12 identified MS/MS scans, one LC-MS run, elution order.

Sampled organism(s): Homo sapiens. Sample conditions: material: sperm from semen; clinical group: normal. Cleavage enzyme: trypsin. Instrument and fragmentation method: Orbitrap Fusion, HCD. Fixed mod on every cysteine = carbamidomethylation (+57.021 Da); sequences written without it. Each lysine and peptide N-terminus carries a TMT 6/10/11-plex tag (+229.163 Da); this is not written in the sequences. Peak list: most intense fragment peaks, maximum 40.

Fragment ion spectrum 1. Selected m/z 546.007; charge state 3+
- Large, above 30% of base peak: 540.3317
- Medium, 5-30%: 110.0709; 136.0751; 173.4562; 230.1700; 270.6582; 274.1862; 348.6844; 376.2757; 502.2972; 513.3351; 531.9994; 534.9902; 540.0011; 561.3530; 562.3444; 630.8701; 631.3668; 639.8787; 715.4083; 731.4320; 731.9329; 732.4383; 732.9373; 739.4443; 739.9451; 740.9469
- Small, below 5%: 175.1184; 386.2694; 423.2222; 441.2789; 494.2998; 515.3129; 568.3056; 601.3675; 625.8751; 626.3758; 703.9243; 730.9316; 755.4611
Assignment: REPLRLEHK
Conf.: 95%
Protein: Stabilizer of axonemal microtubules 1 (SAXO1, Q8IYX7); Species: Homo sapiens; Residues the ladder does not order: P3-R5, L6-E7
Peak identities: {"376.2757": "y1", "513.3351": "y2", "755.4611": "y4", "561.3530": "y7++", "625.8751": "y8++", "386.2694": "b1", "515.3129": "b2", "441.2789": "b5++", "562.3444": "b7++", "630.8701": "b8++", "540.0011": "p-H2O+++", "540.3317": "p-NH3+++", "110.0709": "immonium H", "230.1700": "tag ion", "626.3758": "y8++ isotope", "631.3668": "b8++ isotope"}

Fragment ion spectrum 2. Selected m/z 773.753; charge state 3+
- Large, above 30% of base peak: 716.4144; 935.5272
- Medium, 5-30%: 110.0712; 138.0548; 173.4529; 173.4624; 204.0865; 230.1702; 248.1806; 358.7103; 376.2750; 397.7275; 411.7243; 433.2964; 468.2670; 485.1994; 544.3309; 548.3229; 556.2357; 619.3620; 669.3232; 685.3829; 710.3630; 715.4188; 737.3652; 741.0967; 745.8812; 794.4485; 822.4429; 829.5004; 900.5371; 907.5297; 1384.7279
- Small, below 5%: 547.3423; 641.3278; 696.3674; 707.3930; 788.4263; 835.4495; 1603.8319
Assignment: LNNNHLPNSGEAIPADGK
Conf.: 99%
Protein: Cilia- and flagella-associated protein 54 (CFAP54, Q96N23); Species: Homo sapiens; Residues the ladder does not order: L1-N4, P7-E11
Peak identities: {"376.2750": "y1", "433.2964": "y2", "548.3229": "y3", "619.3620": "y4", "716.4144": "y5", "358.7103": "y5++", "829.5004": "y6", "900.5371": "y7", "1384.7279": "y12", "685.3829": "b4", "822.4429": "b5", "411.7243": "b5++", "935.5272": "b6", "468.2670": "b6++", "710.3630": "b11++", "745.8812": "b12++", "1603.8319": "b13", "737.3652": "b12-NH3++", "794.4485": "a5", "907.5297": "a6", "485.1994": "internal PNSGE", "556.2357": "internal PNSGEA", "110.0712": "immonium H", "230.1702": "tag ion"}

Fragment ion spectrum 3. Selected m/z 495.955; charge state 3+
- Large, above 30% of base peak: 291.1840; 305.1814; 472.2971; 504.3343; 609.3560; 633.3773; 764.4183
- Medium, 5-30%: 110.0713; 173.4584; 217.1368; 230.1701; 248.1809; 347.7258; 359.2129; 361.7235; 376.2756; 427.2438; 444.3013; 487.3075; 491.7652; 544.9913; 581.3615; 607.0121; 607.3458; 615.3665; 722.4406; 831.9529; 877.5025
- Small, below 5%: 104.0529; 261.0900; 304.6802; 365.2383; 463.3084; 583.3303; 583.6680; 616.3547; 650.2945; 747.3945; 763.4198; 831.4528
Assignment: ELHIMEQK
Conf.: 99%
Protein: Coiled-coil domain-containing protein 40 (CCDC40, Q4G0X9); Species: Homo sapiens; Residues the ladder does not order: none
Peak identities: {"376.2756": "y1", "504.3343": "y2", "633.3773": "y3", "764.4183": "y4", "877.5025": "y5", "359.2129": "b1", "472.2971": "b2", "609.3560": "b3", "305.1814": "b3++", "722.4406": "b4", "361.7235": "b4++", "427.2438": "b5++", "491.7652": "b6++", "487.3075": "y2-NH3", "615.3665": "y3-H2O", "616.3547": "y3-NH3", "747.3945": "y4-NH3", "444.3013": "a2", "581.3615": "a3", "261.0900": "internal ME", "104.0529": "immonium M", "110.0713": "immonium H", "230.1701": "tag ion"}

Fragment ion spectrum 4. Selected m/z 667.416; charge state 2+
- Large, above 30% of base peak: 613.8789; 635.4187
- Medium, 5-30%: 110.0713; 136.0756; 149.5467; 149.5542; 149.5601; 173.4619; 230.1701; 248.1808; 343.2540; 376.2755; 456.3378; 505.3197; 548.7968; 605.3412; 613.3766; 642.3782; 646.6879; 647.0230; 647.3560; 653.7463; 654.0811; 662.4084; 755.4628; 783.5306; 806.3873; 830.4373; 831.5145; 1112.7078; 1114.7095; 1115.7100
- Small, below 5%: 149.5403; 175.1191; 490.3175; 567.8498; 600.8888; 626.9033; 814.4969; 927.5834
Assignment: LIQNIM[+15.9949]K
Conf.: 90%
Protein: Cysteine desulfurase (NFS1, Q9Y697); Species: Homo sapiens; Residues the ladder does not order: Q3-M6
Peak identities: {"376.2755": "y1", "343.2540": "b1", "456.3378": "b2", "814.4969": "y5-CH4SO", "927.5834": "y6-CH4SO", "635.4187": "p-CH4SO++", "230.1701": "tag ion"}

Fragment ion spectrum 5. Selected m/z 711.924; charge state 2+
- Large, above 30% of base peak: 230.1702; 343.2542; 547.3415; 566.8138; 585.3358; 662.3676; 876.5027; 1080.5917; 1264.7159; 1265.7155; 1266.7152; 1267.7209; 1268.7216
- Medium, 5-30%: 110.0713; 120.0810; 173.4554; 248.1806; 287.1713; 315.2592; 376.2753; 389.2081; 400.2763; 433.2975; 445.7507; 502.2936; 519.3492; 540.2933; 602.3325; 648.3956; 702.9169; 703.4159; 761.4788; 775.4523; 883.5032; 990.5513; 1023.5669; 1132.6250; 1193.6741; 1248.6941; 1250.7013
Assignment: LGFTIDNGK
Conf.: 99%
Protein: Dynein axonemal heavy chain 17 (DNAH17, Q9UFH2); Species: Homo sapiens; Residues the ladder does not order: none
Peak identities: {"376.2753": "y1", "433.2975": "y2", "662.3676": "y4", "775.4523": "y5", "1023.5669": "y7", "1080.5917": "y8", "343.2542": "b1", "400.2763": "b2", "547.3415": "b3", "648.3956": "b4", "761.4788": "b5", "876.5027": "b6", "990.5513": "b7", "315.2592": "a1", "519.3492": "a3", "702.9169": "p-H2O++", "703.4159": "p-NH3++", "120.0810": "immonium F", "230.1702": "tag ion"}

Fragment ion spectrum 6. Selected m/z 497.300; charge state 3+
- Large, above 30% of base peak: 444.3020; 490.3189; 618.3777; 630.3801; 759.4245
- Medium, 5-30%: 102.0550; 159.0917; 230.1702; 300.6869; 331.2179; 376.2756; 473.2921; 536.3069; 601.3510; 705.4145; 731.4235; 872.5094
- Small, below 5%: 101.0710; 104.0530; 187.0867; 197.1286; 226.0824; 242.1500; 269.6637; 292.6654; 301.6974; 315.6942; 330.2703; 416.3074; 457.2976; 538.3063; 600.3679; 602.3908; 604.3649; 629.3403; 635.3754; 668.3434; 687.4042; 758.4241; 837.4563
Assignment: TLWEIQNK
Conf.: 99%
Protein: L-lactate dehydrogenase A-like 6B (LDHAL6B, Q9BYZ2); Species: Homo sapiens; Residues the ladder does not order: none
Peak identities: {"376.2756": "y1", "490.3189": "y2", "618.3777": "y3", "331.2179": "b1", "444.3020": "b2", "630.3801": "b3", "759.4245": "b4", "872.5094": "b5", "473.2921": "y2-NH3", "600.3679": "y3-H2O", "601.3510": "y3-NH3", "416.3074": "a2", "602.3908": "a3", "242.1500": "internal IQ", "101.0710": "immonium Q", "102.0550": "immonium E", "159.0917": "immonium W", "230.1702": "tag ion"}

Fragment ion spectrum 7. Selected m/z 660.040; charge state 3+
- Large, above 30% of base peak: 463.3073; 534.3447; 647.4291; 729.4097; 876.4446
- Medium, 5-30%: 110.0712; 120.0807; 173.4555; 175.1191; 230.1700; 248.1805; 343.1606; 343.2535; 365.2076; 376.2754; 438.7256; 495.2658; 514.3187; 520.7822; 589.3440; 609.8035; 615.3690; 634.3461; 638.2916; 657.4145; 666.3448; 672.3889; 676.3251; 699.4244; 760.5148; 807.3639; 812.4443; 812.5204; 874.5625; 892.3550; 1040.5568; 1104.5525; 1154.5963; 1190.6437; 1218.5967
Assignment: IGNTGGM[+15.9949]LDNILASK
Conf.: 99%
Protein: ATP-citrate synthase (ACLY, P53396); Species: Homo sapiens; Residues the ladder does not order: G2-N3, L8-D9
Peak identities: {"376.2754": "y1", "463.3073": "y2", "534.3447": "y3", "647.4291": "y4", "760.5148": "y5", "874.5625": "y6", "343.2535": "b1", "514.3187": "b3", "615.3690": "b4", "672.3889": "b5", "729.4097": "b6", "876.4446": "b7", "1104.5525": "b9", "1218.5967": "b10", "812.4443": "b7-CH4SO", "1040.5568": "b9-CH4SO", "1154.5963": "b10-CH4SO", "343.1606": "internal LDN", "230.1700": "tag ion"}

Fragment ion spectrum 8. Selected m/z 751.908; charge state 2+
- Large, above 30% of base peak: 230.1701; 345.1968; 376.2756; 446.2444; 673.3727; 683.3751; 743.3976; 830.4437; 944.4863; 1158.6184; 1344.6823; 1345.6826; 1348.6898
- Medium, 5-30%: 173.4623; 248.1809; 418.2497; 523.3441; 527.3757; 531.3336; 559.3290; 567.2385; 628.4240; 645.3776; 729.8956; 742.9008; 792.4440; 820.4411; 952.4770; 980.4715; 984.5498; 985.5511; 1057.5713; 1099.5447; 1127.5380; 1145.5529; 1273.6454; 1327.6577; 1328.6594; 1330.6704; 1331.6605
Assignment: DTLNFCFK
Conf.: 99%
Protein: Tektin-like protein 1 (TEKTL1, Q8IYK2); Species: Homo sapiens; Residues the ladder does not order: none
Peak identities: {"376.2756": "y1", "523.3441": "y2", "683.3751": "y3", "830.4437": "y4", "944.4863": "y5", "1057.5713": "y6", "1158.6184": "y7", "345.1968": "b1", "446.2444": "b2", "559.3290": "b3", "673.3727": "b4", "820.4411": "b5", "980.4715": "b6", "1127.5380": "b7", "418.2497": "a2", "531.3336": "a3", "645.3776": "a4", "792.4440": "a5", "952.4770": "a6", "1099.5447": "a7", "742.9008": "p-H2O++", "743.3976": "p-NH3++", "230.1701": "tag ion"}

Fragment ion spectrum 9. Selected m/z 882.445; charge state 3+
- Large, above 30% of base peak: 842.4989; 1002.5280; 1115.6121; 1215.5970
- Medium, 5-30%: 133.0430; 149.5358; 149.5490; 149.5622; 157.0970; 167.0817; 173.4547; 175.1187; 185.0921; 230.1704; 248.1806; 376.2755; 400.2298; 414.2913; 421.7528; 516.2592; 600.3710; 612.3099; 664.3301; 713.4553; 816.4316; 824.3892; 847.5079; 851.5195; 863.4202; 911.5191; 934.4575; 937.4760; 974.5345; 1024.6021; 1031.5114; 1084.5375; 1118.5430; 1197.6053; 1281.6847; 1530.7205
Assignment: AIWIECLPSMPSPAGSQELSSR
Conf.: 99%
Protein: Zinc finger protein 185 (ZNF185, O15231); Species: Homo sapiens; Residues the ladder does not order: A1-I2, P8-M10, G15-S21
Peak identities: {"175.1187": "y1", "863.4202": "y8", "934.4575": "y9", "1031.5114": "y10", "516.2592": "y10++", "1118.5430": "y11", "1215.5970": "y12", "1530.7205": "y15", "414.2913": "b2", "600.3710": "b3", "713.4553": "b4", "842.4989": "b5", "1002.5280": "b6", "1115.6121": "b7", "1281.6847": "b9-H2O", "974.5345": "a6", "157.0970": "internal PS-CO", "167.0817": "internal PS-H2O", "185.0921": "internal PS", "133.0430": "immonium C(cam)", "230.1704": "tag ion"}

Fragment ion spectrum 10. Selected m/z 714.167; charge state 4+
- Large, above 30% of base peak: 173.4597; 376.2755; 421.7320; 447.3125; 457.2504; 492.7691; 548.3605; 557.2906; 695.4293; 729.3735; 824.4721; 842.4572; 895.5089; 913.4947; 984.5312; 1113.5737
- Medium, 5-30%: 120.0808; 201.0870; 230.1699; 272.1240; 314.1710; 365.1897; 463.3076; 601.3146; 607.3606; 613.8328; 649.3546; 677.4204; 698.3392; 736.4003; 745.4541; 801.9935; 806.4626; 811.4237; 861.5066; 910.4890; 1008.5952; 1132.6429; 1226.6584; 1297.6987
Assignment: SYSMIVNNLLKPISVEGSSK
Conf.: 99%
Protein: Calcyclin-binding protein (CACYBP, Q9HB71); Species: Homo sapiens; Residues the ladder does not order: S1-M4, N7-L9, P12-V15, G17-S18
Peak identities: {"376.2755": "y1", "463.3076": "y2", "607.3606": "y4", "736.4003": "y5", "1132.6429": "y9", "745.4541": "y10++", "801.9935": "y11++", "698.3392": "b4", "811.4237": "b5", "910.4890": "b6", "861.5066": "b11++", "230.1699": "tag ion"}

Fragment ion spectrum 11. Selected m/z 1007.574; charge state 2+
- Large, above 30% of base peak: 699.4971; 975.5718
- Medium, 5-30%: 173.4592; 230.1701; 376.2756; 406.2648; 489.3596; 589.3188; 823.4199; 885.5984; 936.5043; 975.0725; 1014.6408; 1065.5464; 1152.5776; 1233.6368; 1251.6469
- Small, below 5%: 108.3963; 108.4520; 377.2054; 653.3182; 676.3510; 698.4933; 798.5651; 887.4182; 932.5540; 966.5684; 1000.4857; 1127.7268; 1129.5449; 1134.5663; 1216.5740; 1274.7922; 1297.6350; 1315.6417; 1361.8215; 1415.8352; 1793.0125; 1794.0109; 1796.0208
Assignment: M[+15.9949]FESFIESVPLLK
Conf.: 99%
Protein: cAMP-dependent protein kinase type II-alpha regulatory subunit (PRKAR2A, P13861); Species: Homo sapiens; Residues the ladder does not order: F2-E3, P10-L11
Peak identities: {"376.2756": "y1", "489.3596": "y2", "699.4971": "y4", "798.5651": "y5", "885.5984": "y6", "1014.6408": "y7", "1127.7268": "y8", "1274.7922": "y9", "1361.8215": "y10", "377.2054": "b1", "653.3182": "b3", "887.4182": "b5", "1129.5449": "b7", "1216.5740": "b8", "1315.6417": "b9", "589.3188": "b3-CH4SO", "676.3510": "b4-CH4SO", "823.4199": "b5-CH4SO", "936.5043": "b6-CH4SO", "1065.5464": "b7-CH4SO", "1152.5776": "b8-CH4SO", "1251.6469": "b9-CH4SO", "1297.6350": "b9-H2O", "975.5718": "p-CH4SO++", "230.1701": "tag ion"}

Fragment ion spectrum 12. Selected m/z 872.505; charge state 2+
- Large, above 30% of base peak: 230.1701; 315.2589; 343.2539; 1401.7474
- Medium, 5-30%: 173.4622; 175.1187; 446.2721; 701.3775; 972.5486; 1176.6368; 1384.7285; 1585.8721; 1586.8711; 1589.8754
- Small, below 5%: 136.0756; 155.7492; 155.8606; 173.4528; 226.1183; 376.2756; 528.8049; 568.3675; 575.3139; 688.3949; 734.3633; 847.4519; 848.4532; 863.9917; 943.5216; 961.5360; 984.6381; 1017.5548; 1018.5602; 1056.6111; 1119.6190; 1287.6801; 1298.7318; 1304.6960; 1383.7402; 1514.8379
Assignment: IPQGFGNLLEGLTR
Conf.: 99%
Protein: Sperm surface protein Sp17 (SPA17, Q15506); Species: Homo sapiens; Residues the ladder does not order: G6-N7, G11-T13
Peak identities: {"175.1187": "y1", "446.2721": "y4", "575.3139": "y5", "688.3949": "y6", "972.5486": "y9", "1119.6190": "y10", "1176.6368": "y11", "1304.6960": "y12", "1401.7474": "y13", "701.3775": "y13++", "343.2539": "b1", "568.3675": "b3", "943.5216": "b7", "1056.6111": "b8", "1298.7318": "b10", "1287.6801": "y12-NH3", "1383.7402": "y13-H2O", "1384.7285": "y13-NH3", "315.2589": "a1", "863.9917": "p-NH3++", "226.1183": "internal PQ", "230.1701": "tag ion"}